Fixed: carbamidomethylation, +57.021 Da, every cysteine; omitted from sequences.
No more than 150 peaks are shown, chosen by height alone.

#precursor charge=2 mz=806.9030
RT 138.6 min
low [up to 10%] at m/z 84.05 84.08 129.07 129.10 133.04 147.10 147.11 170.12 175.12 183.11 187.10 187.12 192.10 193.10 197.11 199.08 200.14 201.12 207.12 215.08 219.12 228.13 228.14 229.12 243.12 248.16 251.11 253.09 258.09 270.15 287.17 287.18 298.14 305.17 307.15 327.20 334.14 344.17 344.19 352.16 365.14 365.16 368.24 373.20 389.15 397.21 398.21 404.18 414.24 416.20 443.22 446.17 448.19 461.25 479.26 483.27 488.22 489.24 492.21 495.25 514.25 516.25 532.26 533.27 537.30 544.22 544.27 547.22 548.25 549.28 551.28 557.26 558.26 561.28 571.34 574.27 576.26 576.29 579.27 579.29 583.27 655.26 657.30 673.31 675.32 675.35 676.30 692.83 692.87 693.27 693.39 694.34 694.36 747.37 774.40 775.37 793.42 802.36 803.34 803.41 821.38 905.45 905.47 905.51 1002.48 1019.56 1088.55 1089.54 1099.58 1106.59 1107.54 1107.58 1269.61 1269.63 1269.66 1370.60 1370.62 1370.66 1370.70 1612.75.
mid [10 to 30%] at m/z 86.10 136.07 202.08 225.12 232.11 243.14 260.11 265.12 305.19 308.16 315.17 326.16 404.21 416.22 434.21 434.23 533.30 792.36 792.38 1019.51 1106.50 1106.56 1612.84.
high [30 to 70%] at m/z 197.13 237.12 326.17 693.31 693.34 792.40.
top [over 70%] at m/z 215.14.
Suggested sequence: EITYSNLVCVEGTK
Assignment confidence: 0.99
Elemental formula: C69H113N17O25S
Calculated monoisotopic mass: 1611.7814 Da
Share of listed intensity explained: 57%
Precursor neutral mass: 1611.791 Da
Interpreted peaks:
  215.14 a2
  237.12 internal-TY-CO
  693.34 y6
  326.17 b3-H2O
  792.40 y7
  305.19 y3
  434.23 y4
  1106.56 y10
  136.07 imm(Y)
  260.11 internal-VC
  202.08 internal-SN
  225.12 b2-H2O
  315.17 internal-SNL
  265.12 internal-TY
  243.14 b2
  232.11 internal-VC-CO
  533.30 y5
  1019.51 y9
  86.10 imm(L/I)
  416.22 y4-H2O
  389.15 internal-CVE
  905.47 y8
  489.24 b4-H2O
  229.12 internal-VE
  1269.61 y11
  803.41 b7-H2O
  147.11 y1
  248.16 y2
  129.10 y1-H2O
  287.17 y3-H2O
  344.19 b3
  414.24 internal-SNLV
  1370.66 y12
  84.05 imm(E-H2O)
  1107.58 y10 iso1
  327.20 internal-NLV
  694.34 y6 iso1
  200.14 internal-NL-CO
  1089.54 y10-NH3
  676.30 y6-NH3
  793.42 a7
  576.26 b5-H2O
  365.14 internal-YSN
  84.08 imm(K-NH3)
  133.04 imm(C(cam))
  251.11 internal-YS
  228.14 internal-NL
  446.17 internal-CVEG
  821.38 b7
  201.12 internal-VE-CO
  675.32 y6-H2O
  1088.55 y10-H2O
  775.37 y7-NH3
  774.40 y7-H2O
  488.22 internal-VCVE
  1002.48 y9-NH3

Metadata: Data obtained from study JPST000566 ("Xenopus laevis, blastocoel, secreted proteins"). Species of origin: Xenopus laevis. Cleavage enzyme: trypsin.